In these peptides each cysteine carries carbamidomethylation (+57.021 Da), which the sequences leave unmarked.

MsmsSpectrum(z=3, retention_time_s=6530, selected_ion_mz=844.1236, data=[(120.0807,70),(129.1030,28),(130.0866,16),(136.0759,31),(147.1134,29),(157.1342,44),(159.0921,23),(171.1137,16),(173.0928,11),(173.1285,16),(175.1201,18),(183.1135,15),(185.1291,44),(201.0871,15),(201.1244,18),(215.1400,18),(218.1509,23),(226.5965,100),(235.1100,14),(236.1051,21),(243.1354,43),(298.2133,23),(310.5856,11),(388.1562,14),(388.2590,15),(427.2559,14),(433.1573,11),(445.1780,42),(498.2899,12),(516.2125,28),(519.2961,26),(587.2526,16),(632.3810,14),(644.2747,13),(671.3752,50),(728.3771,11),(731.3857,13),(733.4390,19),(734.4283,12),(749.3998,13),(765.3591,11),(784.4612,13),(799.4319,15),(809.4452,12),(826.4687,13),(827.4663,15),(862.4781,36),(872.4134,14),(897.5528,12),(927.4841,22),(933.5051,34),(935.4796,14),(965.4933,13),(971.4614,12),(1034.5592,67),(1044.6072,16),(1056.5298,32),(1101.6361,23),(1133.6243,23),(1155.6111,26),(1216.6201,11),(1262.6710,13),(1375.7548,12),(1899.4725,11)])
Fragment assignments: y1 +K (147.1134); y2 +A (218.1509); y4 +AV (388.2590); y5 +M (519.2961); y6 +I (632.3810); y7 +T (733.4390); y8 +E (862.4781); y9 +A (933.5051); y10 +T (1034.5592); y11 +V (1133.6243); y12 +E (1262.6710); y13 +L (1375.7548); b2 +AI (185.1291); b3 +I (298.2133); b4 +E (427.2559); b5 +A (498.2899); b9 (927.4841); b10 +E (1056.5298); b11 +V (1155.6111); y1-H2O (129.1030); y1-NH3 (130.0866); y2-NH3 (201.1244); a2 (157.1342)
Proposed peptide: AIIEAQTAEEVLEVTAETIMAVAK (0.99)
Mods: none; Theoretical neutral mass: 2529.3248 Da; Precursor mass error: +9.6 ppm; Share of listed intensity explained: 41%

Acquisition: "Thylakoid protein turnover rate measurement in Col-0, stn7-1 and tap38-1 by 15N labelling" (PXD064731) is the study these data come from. The origin of the sample is Arabidopsis thaliana. Experimental condition: strain: Col-0; genotype: wild type; treatment: 15N metabolic labelling. Peptides were generated by digestion with trypsin. The instrument in this experiment was Orbitrap Exploris 240; ions were fragmented by HCD.